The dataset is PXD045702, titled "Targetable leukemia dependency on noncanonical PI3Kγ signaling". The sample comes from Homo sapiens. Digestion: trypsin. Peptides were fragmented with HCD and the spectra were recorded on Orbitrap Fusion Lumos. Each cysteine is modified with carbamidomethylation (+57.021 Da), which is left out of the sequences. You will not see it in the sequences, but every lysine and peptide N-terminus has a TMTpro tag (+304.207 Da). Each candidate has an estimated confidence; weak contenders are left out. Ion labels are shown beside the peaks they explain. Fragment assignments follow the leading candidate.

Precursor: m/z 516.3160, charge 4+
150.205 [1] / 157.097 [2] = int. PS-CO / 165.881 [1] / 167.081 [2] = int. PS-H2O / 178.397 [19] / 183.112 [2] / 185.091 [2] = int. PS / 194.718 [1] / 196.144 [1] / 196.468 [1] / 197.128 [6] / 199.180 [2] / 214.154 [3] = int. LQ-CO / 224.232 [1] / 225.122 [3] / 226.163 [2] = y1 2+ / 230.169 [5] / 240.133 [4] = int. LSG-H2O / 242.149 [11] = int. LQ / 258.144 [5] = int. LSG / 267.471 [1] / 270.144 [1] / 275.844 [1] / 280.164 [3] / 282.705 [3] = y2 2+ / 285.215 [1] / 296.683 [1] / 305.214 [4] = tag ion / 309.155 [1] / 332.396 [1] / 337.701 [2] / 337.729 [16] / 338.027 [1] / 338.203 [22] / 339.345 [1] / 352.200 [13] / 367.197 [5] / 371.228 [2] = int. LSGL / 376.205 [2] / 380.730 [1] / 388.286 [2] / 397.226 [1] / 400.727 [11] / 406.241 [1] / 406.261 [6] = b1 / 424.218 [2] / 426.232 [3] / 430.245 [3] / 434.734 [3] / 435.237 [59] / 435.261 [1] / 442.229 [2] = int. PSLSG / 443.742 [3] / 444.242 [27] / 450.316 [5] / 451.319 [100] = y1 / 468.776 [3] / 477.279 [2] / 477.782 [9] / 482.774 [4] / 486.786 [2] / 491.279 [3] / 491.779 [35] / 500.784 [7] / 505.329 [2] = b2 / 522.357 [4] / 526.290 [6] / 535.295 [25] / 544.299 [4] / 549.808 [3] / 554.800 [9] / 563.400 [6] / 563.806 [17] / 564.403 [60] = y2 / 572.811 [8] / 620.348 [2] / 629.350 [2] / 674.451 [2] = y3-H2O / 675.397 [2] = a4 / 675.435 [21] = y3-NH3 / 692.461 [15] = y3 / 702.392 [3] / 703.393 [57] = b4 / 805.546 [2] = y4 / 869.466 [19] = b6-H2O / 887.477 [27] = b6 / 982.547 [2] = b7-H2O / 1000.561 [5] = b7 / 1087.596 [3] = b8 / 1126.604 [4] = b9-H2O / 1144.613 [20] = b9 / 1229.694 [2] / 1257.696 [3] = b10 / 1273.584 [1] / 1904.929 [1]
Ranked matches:
1. TVS(-h2o)EPSLSGLLQIK (0.65)
2. TVSE(-h2o)PSLSGLLQIK (0.25)
Source protein: Methylcytosine dioxygenase TET2 (TET2, Q6N021); Protein positions: 97-110; Neutral mass: 2061.235 Da